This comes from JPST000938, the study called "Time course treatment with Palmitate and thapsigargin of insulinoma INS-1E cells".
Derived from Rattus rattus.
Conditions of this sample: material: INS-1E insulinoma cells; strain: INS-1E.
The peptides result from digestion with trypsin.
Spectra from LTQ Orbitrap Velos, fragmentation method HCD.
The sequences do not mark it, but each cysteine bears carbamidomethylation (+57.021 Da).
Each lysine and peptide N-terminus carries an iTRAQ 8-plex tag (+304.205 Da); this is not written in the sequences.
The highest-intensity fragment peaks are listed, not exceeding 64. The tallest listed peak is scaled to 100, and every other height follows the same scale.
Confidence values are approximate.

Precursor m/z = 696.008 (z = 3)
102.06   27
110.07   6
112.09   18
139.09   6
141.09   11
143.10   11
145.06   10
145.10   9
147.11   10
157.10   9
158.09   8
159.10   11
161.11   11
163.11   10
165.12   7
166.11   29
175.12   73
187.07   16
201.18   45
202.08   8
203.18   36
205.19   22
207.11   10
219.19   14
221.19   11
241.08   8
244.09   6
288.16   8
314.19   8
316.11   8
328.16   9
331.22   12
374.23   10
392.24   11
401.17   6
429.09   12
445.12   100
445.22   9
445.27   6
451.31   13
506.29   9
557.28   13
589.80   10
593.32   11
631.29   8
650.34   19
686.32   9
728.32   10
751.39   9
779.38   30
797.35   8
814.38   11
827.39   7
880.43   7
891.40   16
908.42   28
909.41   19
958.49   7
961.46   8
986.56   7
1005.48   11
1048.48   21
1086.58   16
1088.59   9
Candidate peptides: {"SGGSGEEISFQENERR": "99%"}
Calculated mass: 2085.0030 Da
Protein: RING-type E3 ubiquitin transferase (Rnf6, A6K1D2)
Observed mass: 2085.002 Da
Ions assigned: 175.12 -> y1, 331.22 -> y2, 166.11 -> y2^2, 589.80 -> y9^2, 392.24 -> b1, 506.29 -> b3, 593.32 -> b4, 650.34 -> b5, 779.38 -> b6, 908.42 -> b7, 158.09 -> y1-NH3, 314.19 -> y2-NH3, 557.28 -> y4-NH3, 686.32 -> y5-NH3, 814.38 -> y6-NH3, 961.46 -> y7-NH3, 1048.48 -> y8-NH3, 751.39 -> a6, 880.43 -> a7, 202.08 -> internal GGS, 316.11 -> internal GEE, 102.06 -> Imm-E, 112.09 -> Imm-R-NH3, 909.41 -> b7 isotope